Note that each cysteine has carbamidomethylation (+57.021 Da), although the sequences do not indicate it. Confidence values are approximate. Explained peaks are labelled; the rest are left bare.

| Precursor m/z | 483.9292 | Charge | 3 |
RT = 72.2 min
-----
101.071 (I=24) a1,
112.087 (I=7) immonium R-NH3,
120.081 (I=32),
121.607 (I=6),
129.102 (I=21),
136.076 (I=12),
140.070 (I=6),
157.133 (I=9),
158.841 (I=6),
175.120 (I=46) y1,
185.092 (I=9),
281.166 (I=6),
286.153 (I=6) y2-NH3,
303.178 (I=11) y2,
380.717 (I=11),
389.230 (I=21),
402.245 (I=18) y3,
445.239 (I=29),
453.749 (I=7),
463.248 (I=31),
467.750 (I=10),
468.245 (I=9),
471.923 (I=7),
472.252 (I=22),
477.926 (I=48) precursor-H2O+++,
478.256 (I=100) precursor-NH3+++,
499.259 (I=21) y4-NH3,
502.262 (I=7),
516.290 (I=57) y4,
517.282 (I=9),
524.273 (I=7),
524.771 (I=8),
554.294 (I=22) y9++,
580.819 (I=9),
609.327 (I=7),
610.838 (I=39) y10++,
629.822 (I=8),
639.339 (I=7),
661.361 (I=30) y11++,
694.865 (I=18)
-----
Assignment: QTIIVVLENVQR and a calcium ion in place of two protons (+37.947 Da), position not fixed by the fragments
Posterior probability: 90%
Protein: Apolipoprotein B-100 (APOB, P04114) | Position in protein: 2086-2097

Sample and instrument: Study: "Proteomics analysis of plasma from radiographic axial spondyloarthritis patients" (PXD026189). The sample was sourced from Homo sapiens. Conditions of this sample: material: depleted plasma; treatment: adalimumab; clinical group: axial spondyloarthritis, responder. Digestion was done with trypsin. The peptides were measured on Q Exactive HF.